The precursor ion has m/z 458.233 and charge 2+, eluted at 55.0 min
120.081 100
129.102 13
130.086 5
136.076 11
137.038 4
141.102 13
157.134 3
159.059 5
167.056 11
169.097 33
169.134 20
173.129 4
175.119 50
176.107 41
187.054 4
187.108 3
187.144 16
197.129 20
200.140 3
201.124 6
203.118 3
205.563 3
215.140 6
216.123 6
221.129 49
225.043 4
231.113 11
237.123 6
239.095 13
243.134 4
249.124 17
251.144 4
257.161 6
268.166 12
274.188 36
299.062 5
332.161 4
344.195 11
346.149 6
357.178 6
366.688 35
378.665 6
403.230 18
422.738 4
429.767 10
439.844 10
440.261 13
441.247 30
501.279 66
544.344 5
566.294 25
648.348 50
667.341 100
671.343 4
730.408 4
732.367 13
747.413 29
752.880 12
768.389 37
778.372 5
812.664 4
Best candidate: FTTYEVR
Confidence in the match: almost certain, 99%
Formula: C42H62N10O13; Explained intensity: 44%; Bond coverage: 6 of 6; Protein: Sorting nexin-12 (SNX12, Q9UMY4); Location: 47-53; Taxon: Homo sapiens
Assigned peaks: 120.081 immonium F; 136.076 immonium Y; 175.119 y1; 221.129 a2; 231.113 b2-H2O; 249.124 b2; 257.161 y2-NH3; 274.188 y2; 332.161 b3-H2O; 403.230 y3; 566.294 y4; 667.341 y5; 768.389 y6

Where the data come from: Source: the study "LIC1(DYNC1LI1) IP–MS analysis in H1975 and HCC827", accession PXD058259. This sample is of Homo sapiens origin. The protease here was trypsin. The experiment used HCD for fragmentation.